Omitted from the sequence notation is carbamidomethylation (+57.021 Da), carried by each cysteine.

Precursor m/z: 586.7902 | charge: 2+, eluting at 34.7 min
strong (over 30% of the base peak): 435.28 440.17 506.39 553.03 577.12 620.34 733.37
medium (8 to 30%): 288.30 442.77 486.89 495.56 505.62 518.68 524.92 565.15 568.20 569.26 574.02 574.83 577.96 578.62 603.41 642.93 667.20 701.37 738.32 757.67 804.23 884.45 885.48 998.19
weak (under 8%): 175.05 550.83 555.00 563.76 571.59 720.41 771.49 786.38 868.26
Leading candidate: [Gln->pyro-Glu]-QAADALNAM[Oxidation]IR
Match confidence: 0.99
Error: +0.2 ppm; Share of listed intensity explained: 56%; Bond coverage: 7 of 10; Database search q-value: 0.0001; Observed mass: 1171.566 Da
Annotation: 175.05: y1+, 288.30: y2+, 435.28: y3+, 440.17: b5+, 486.89: y9-H2O++, 506.39: y4+, 553.03: b6+, 620.34: y5+, 667.20: b7+, 720.41: b8-H2O+, 733.37: y6+, 738.32: b8+, 786.38: y7-H2O+, 804.23: y7+, 868.26: b9-NH3+, 885.48: b9+

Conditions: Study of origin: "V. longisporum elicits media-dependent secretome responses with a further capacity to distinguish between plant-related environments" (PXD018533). The analysed material came from Verticillium longisporum. Sample conditions: strain: Vl43; material: culture supernatant (exoproteome); medium: simulated xylem medium; time: 4 days in test medium after 4 days pre-culture. Proteins were proteolysed with trypsin. For these measurements the instrument was LTQ Orbitrap Velos and fragmentation was done by CID. The fragment scans are low resolution (about ±0.5 m/z).